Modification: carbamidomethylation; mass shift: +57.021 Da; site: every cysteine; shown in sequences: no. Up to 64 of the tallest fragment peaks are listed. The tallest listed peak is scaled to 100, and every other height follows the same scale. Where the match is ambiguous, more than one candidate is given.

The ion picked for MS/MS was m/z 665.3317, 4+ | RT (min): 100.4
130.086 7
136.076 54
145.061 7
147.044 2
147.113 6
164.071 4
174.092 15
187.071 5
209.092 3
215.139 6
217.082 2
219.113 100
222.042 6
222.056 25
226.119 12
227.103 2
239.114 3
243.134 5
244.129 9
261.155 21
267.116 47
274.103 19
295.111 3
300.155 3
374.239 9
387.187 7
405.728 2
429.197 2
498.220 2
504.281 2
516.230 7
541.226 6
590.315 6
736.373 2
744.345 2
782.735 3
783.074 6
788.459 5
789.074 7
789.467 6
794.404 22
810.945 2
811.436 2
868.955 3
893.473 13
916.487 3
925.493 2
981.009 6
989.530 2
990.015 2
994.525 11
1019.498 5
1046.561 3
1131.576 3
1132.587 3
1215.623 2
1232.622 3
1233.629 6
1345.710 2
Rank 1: YMSGELELDKFITHTVGFSEINK
Match confidence: 99%
Not ruled out: none in contention
Molecular formula: C120H184N28O38S | Monoisotopic mass: 2657.3047 Da | Mass error: -2.6 ppm | Backbone bonds with an ion: 12 of 22 | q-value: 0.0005 | Neutral mass: 2657.298 Da
Peak annotations:
  136.076 imm. Y
  267.116 a2
  794.404 y7
  261.155 y2
  274.103 int SGE
  893.473 y8
  994.525 y9
  244.129 y2-NH3
  374.239 y3
  130.086 y1-NH3
  145.061 int SG
  387.187 int SGEL
  147.113 y1
  215.139 int IT
  590.315 y5
  981.009 y17-NH3++
  187.071 int GE
  243.134 int EL
  1132.587 y10 M+1
  1232.622 y11
  295.111 b2
  239.114 int TH
  1131.576 y10
  300.155 int GEL
  916.487 y16-NH3++
  1345.710 y12
  810.945 y14++
  504.281 int LDKF
  429.197 int GELE
  217.082 int SE

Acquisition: In terms of species, the sample is from Cajanus cajan. For digestion, trypsin was used. Acquisition instrument: Q Exactive HF.